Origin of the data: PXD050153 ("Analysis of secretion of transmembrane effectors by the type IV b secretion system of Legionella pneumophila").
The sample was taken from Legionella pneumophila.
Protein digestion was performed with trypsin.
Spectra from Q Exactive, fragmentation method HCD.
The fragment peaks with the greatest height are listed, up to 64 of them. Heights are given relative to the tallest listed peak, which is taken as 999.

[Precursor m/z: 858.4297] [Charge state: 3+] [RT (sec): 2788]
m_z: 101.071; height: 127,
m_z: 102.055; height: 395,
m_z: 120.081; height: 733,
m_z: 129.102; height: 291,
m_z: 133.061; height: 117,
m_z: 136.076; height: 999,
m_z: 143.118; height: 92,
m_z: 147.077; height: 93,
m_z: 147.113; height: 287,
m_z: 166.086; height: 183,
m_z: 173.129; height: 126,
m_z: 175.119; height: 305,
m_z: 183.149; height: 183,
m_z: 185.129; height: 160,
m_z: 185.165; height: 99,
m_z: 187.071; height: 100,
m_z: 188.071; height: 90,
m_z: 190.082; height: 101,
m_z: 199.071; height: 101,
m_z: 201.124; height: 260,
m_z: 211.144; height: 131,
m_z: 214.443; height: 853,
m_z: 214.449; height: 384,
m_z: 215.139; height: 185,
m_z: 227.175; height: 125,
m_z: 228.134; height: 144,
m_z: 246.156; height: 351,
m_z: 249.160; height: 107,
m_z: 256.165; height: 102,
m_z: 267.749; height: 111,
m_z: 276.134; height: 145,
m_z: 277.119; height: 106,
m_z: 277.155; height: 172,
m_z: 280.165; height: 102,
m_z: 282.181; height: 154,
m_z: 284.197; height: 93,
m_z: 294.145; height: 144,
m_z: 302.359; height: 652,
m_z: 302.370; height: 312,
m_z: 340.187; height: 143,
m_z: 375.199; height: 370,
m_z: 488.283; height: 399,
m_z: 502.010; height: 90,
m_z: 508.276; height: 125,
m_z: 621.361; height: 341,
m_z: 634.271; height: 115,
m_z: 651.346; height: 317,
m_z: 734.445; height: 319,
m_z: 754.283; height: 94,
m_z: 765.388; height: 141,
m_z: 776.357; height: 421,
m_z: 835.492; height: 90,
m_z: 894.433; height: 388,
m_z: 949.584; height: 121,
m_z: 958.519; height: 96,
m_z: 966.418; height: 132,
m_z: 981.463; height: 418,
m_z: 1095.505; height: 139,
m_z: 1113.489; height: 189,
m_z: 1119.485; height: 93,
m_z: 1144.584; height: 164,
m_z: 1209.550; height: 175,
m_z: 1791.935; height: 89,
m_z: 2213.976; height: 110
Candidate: LPEPAIITLSEEANNSENYIEAR
Posterior probability: 0.99
Formula: C111H177N29O41
Mass error: +0.6 ppm
Bond coverage: 16 of 22
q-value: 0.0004
Taxon: Legionella pneumophila
Measured neutral mass: 2572.267 Da
Order not shown by the fragments: L1-P2, P4-A5, L9-A13
Fragment annotation:
y1: 175.12
y2: 246.16
y3: 375.20
y4: 488.28
y5: 651.35
y6: 765.39
y7: 894.43
y8: 981.46
y9: 1095.51
y10: 1209.55
b2: 211.14
b3: 340.19
b5: 508.28
b6: 621.36
b7: 734.45
b8: 835.49
a2: 183.15
PAI internal: 282.18
imm(E): 102.06
imm(Y): 136.08